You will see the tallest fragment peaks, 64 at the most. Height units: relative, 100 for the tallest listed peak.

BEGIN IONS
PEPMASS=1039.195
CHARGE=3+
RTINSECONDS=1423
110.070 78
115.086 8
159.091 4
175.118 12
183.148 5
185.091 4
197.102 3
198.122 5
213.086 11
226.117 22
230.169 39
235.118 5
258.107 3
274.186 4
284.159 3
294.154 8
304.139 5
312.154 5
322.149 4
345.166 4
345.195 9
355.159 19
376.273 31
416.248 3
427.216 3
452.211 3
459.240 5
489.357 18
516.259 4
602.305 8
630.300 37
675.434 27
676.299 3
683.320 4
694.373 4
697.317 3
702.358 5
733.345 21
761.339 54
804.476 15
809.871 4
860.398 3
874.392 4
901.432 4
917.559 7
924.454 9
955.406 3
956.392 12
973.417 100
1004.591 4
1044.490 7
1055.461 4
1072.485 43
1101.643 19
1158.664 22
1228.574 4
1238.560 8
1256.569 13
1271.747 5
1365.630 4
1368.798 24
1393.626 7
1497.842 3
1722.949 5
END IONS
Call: (tmt)-DNGNMPDVPSHPQEPLGPSLEWLK(tmt) - weak; else (tmt)-DNGNMPDVPSHPQEPLGPSLEWIK(tmt) - weak
Leucine and isoleucine cannot be told apart here.
Measured neutral mass: 3114.563 Da
Marked peaks, taking the likeliest candidate: imm. H 110.070 | imm. W 159.091 | internal PS 185.091 | internal PQ-CO 198.122 | internal PD 213.086 | internal PQ 226.117 | cleaved tag 230.169 | internal HP 235.118 | internal QE 258.107 | internal VPS 284.159 | internal PSH-H2O 304.139 | internal PDV 312.154 | internal PSH 322.149 | b1 345.195 | internal PQE 355.159 | y1 376.273 | internal PSLE 427.216 | internal PQEP 452.211 | b2 459.240 | y2 489.357 | b3 516.259 | a4 602.305 | b4 630.300 | y3 675.434 | internal PSHPQE 676.299 | b11++ 697.317 | a5 733.345 | b5 761.339 | y4 804.476 | b13++ 809.871 | b14++ 874.392 | y5 917.559 | b7-H2O 955.406 | b7-NH3 956.392 | b7 973.417 | y6 1004.591 | a8 1044.490 | b8-NH3 1055.461 | b8 1072.485 | y7 1101.643 | y8 1158.664 | a10 1228.574 | b10-H2O 1238.560 | b10 1256.569 | y9 1271.747 | a11 1365.630 | y10 1368.798 | b11 1393.626 | y11 1497.842 | y13 1722.949

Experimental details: The enzyme used for digestion was trypsin. Fragmentation: HCD.